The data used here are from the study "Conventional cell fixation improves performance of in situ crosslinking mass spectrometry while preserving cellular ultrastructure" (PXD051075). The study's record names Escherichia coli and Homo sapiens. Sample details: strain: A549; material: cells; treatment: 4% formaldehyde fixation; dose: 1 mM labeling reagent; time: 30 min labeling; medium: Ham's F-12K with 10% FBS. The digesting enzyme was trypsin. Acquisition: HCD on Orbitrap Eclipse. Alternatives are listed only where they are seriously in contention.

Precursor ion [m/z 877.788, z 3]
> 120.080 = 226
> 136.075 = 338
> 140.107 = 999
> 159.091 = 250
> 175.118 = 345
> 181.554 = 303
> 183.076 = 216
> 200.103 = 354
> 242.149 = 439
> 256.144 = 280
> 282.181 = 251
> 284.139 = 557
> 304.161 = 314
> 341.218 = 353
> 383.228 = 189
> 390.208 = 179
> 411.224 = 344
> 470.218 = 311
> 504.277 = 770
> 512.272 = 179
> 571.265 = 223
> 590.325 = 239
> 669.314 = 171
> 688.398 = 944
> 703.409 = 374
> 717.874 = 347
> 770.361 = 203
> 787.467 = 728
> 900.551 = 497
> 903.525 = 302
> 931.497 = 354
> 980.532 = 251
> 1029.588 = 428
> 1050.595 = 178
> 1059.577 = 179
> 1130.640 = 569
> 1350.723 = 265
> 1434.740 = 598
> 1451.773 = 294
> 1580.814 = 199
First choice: AQPWWTPK[+56.0262]ETGYTELVK[+56.0262]SLER
Probability: 90%
Could also be: -
Monoisotopic mass: 2630.3381 Da | Bond coverage: 14 of 20 | Protein: Aspartyl/asparaginyl beta-hydroxylase (ASPH, Q12797) | Protein positions: 572-592 | Taxon: Homo sapiens | Neutral mass: 2630.342 Da | Residues whose order the peaks leave open: A1-Q2, P3-W5, P7-K8, G11-Y12, S18-L19
Ion assignments: 688.398 y5; 504.277 y4; 787.467 y6; 1434.740 y12-NH3; 1130.640 y9; 284.139 int PW; 900.551 y7; 1029.588 y8; 931.497 y15^2+; 200.103 b2; 717.874 y12-NH3^2+; 175.118 y1; 411.224 int PK[+56.0262]E; 136.075 immonium Y; 304.161 y2; 470.218 int PWW; 1451.773 y12; 256.144 int PW-CO; 1350.723 y11; 282.181 int PK[+56.0262]; 159.091 immonium W; 571.265 int PWWT; 183.076 b2-NH3; 770.361 b6; 1580.814 y13; 383.228 int TPK[+56.0262]; 512.272 int TPK[+56.0262]E; 669.314 b5